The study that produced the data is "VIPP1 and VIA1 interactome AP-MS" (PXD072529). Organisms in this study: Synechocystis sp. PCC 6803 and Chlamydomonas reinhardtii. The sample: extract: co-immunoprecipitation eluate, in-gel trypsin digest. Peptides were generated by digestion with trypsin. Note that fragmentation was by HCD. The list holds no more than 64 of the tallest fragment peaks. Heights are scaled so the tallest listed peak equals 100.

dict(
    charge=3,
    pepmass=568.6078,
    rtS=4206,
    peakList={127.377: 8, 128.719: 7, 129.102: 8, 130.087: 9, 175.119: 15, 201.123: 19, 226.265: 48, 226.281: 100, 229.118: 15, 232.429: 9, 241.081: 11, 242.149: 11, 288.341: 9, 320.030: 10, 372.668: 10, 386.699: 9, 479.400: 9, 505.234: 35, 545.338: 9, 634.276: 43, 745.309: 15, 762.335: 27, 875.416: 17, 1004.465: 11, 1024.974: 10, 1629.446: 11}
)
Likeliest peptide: VETLQEELQESQDR - 0.99
Chemical formula: C69H114N20O30 | Error: +0.4 ppm | Explained intensity: 45% | Backbone bonds with an ion: 7 of 13 | Organism: Chlamydomonas reinhardtii | Neutral mass: 1702.802 Da
Fragment matches: 175.119 y1; 505.234 y4; 634.276 y5; 762.335 y6; 875.416 y7; 1004.465 y8; 229.118 b2; 745.309 y6-NH3; 372.668 y6-H2O++; 201.123 a2; 242.149 internal-LQ